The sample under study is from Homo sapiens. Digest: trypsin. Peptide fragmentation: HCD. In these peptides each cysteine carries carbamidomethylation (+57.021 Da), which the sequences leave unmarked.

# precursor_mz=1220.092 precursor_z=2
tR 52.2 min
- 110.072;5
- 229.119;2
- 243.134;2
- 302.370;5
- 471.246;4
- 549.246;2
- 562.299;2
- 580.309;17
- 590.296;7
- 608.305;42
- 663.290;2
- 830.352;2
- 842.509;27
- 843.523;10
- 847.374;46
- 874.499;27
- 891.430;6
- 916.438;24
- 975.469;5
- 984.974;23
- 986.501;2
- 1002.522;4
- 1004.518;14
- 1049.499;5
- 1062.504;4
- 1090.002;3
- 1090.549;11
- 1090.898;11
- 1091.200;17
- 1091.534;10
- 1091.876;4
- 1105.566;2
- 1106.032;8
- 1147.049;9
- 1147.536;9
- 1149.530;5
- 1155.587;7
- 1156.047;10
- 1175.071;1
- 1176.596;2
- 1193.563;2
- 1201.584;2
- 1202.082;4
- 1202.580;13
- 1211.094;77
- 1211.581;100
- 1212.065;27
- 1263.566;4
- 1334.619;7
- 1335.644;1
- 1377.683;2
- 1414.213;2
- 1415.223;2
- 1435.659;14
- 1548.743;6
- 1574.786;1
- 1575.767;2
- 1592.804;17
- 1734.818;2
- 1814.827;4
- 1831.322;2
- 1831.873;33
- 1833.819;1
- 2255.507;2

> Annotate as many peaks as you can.
110.072 is imm(H), 229.119 is b2, 243.134 is internal-LE, 471.246 is b4, 549.246 is y4, 580.309 is a5, 590.296 is b5-H2O, 608.305 is b5, 663.290 is y5, 830.352 is y7-NH3, 847.374 is y7, 891.430 is b7, 916.438 is y16 2+, 975.469 is y8, 984.974 is y17 2+, 986.501 is b8-H2O, 1004.518 is b8, 1049.499 is y18 2+, 1062.504 is y9, 1090.002 is b19 2+, 1105.566 is b9, 1106.032 is y19 2+, 1147.049 is b20 2+, 1149.530 is y10, 1155.587 is y20 2+, 1176.596 is b10, 1211.094 is precursor-H2O 2+, 1211.581 is precursor-NH3 2+, 1263.566 is y11, 1334.619 is y12, 1377.683 is b12, 1435.659 is y13, 1548.743 is y14, 1574.786 is b14-H2O, 1575.767 is b14-NH3, 1592.804 is b14, 1734.818 is y15, 1814.827 is y16-NH3, 1831.873 is y16

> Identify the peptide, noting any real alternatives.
{"EVLEHPWITANSSKPSNCQNK": "99%"}

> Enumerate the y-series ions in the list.
y4, y5, y7, y8, y9, y10, y11, y12, y13, y14, y15, y16, y17, y18, y19 and y20.